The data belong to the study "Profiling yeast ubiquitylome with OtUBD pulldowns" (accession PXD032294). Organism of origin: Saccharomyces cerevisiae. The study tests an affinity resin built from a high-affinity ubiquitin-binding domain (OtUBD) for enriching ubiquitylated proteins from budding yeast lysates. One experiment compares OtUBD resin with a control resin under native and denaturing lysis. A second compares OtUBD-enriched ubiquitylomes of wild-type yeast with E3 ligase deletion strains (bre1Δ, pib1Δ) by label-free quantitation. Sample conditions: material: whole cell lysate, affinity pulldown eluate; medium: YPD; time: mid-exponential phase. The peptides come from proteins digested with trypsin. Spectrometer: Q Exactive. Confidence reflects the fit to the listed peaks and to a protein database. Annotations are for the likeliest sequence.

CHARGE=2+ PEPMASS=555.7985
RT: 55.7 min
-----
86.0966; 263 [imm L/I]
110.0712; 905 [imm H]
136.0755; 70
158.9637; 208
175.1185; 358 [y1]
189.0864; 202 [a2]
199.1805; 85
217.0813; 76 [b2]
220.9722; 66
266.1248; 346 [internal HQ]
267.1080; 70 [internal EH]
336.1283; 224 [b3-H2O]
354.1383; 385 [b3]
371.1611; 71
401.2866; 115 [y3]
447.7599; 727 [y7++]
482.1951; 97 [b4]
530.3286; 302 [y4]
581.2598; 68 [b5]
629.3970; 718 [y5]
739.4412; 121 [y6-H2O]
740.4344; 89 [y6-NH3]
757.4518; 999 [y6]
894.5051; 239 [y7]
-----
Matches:
  SEHQVELIR - very high
Chemical formula: C47H79N15O16
Theoretical neutral mass: 1109.5829 Da
Precursor error: -0.4 ppm
Share of listed intensity explained: 93%
Bonds covered: 6 of 8
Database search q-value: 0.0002
Order taken from the database: S1-E2